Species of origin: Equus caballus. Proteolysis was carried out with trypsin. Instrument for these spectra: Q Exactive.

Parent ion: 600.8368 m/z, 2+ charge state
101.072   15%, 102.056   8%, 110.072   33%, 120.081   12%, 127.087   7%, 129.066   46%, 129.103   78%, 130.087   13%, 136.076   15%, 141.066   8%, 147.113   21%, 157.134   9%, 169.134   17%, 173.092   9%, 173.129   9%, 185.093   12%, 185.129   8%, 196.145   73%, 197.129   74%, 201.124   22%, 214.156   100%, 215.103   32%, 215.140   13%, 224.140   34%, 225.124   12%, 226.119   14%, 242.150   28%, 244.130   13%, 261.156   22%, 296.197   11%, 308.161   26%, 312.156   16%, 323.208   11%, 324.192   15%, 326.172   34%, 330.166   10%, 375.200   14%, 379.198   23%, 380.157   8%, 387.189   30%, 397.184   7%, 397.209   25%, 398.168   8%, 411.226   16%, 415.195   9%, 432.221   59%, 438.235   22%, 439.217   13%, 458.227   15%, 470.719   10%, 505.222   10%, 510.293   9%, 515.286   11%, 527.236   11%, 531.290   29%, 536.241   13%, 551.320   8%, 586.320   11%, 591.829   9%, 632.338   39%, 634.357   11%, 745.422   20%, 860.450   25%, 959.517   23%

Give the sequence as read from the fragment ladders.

At charge 2+, a precursor m/z of 600.8368 gives a neutral mass of 1199.659 Da.

From a start of water plus a proton (19.018), the y ions read from the C-terminal end:
y1 147.113: +128.095 = K
y2 261.156: +114.043 = N
y3 375.200: +114.044 = N
y4 432.221: +57.021 = G
y5 531.290: +99.069 = V
y6 632.338: +101.048 = T
y7 745.422: +113.084 = L/I
y8 860.450: +115.028 = D
y9 959.517: +99.067 = V
Interval from the last y ion to the full peptide (MH+): 241.15 = a gap that fits L/I + Q (order open)

Together the steps give <gap 241.15>VDLTVGNNK, with each open stretch written as its mass. Any L could be I.

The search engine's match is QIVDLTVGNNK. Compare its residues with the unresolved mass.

QI accounts for the 241.15 gap (calc. 241.143).
Its calculated mass is 1199.651 Da, and the precursor gives 1199.659.

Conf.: 0.99
Peak annotations:
147.113: y1
261.156: y2
375.200: y3
432.221: y4
531.290: y5
632.338: y6
745.422: y7
860.450: y8
959.517: y9
242.150: b2
129.103: y1-H2O
130.087: y1-NH3
244.130: y2-NH3
415.195: y4-NH3
308.161: y6-NH3^2
224.140: b2-H2O
225.124: b2-NH3
323.208: b3-H2O
324.192: b3-NH3
438.235: b4-H2O
439.217: b4-NH3
551.320: b5-H2O
101.072: a1
214.156: a2
591.829: prec-H2O^2
173.129: int(TV-CO)
197.129: int(LT-H2O)
201.124: int(TV)
215.103: int(VD)
215.140: int(LT)
312.156: int(DLT-H2O)
330.166: int(DLT)